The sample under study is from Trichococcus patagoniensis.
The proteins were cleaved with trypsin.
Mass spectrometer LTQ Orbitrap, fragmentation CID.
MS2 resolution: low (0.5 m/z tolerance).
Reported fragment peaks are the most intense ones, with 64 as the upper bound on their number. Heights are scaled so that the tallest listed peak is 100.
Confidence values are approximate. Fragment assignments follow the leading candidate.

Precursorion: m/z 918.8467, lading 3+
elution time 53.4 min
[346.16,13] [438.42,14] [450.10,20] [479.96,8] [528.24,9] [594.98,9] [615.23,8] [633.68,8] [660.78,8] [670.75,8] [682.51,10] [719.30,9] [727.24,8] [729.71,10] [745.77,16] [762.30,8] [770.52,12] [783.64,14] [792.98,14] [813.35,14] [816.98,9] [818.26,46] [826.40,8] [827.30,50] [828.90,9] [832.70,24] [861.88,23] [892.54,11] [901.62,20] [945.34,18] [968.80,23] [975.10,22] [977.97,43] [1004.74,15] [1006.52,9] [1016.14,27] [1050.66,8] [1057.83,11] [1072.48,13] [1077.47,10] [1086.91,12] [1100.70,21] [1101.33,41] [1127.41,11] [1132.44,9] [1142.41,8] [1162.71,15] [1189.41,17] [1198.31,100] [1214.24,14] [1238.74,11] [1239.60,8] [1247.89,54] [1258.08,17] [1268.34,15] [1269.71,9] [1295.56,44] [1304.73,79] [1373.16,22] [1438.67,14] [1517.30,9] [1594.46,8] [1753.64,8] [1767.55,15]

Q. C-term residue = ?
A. K (lysine).

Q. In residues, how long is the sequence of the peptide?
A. Residues: 26.

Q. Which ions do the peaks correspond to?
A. 1101.33 (y10), 945.34 (b9), 727.24 (b14(2+)), 827.30 (b16(2+)), 977.97 (b19(2+)), 1077.47 (b21(2+)), 1142.41 (b22(2+)), 1198.31 (b23(2+)), 1247.89 (b24(2+)), 1304.73 (b25(2+)), 818.26 (b16-H2O(2+)), 968.80 (b19-H2O(2+)), 1189.41 (b23-H2O(2+)), 1295.56 (b25-H2O(2+)), 1127.41 (a11), 1214.24 (y11 or y22(2+))

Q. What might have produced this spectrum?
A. ALAATVRDFPILNASIDDAAQEIVLK
Estimated confidence: 99%
Not ruled out: nothing close

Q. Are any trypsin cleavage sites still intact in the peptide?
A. The chain stayed uncut after R7, which makes 1.

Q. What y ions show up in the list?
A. y10.